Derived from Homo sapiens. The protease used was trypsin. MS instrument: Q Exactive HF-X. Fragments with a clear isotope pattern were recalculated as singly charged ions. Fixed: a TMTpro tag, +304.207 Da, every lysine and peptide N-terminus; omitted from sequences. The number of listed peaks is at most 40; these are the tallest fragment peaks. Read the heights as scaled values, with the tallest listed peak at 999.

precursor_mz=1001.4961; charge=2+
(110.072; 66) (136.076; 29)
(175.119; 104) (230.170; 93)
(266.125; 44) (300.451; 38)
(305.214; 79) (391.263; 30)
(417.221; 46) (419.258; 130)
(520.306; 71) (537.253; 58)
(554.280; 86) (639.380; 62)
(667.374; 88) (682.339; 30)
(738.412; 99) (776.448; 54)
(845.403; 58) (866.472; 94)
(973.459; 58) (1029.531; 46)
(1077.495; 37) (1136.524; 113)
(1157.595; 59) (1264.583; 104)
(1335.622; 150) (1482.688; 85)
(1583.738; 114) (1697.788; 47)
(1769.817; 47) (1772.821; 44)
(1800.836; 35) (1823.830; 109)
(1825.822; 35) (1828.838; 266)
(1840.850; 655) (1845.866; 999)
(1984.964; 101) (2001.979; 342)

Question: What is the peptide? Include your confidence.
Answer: {"NTFAQYQYQHQNR": "99%"}

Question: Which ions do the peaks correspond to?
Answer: 2001.979 [parent] | 1335.622 [y(10)] | 419.258 [b(1)] | 1583.738 [y(12)] | 1136.524 [y(8)] | 175.119 [y(1)] | 1264.583 [y(9)] | 738.412 [b(4)] | 866.472 [b(5)] | 667.374 [b(3)] | 554.280 [y(4)] | 1482.688 [y(11)] | 305.214 [cleaved tag] | 520.306 [b(2)] | 110.072 [imm(H)] | 639.380 [a(3)] | 1157.595 [b(7)] | 845.403 [y(6)] | 973.459 [y(7)] | 537.253 [y(4)-NH3] | 1029.531 [b(6)] | 417.221 [y(3)] | 391.263 [a(1)] | 682.339 [y(5)] | 136.076 [imm(Y)]

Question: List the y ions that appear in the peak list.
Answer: y1, y3, y4, y5, y6, y7, y8, y9, y10, y11 and y12.

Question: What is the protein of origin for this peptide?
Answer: Xin actin-binding repeat-containing protein 2 (XIRP2, A4UGR9), residues 96 to 108.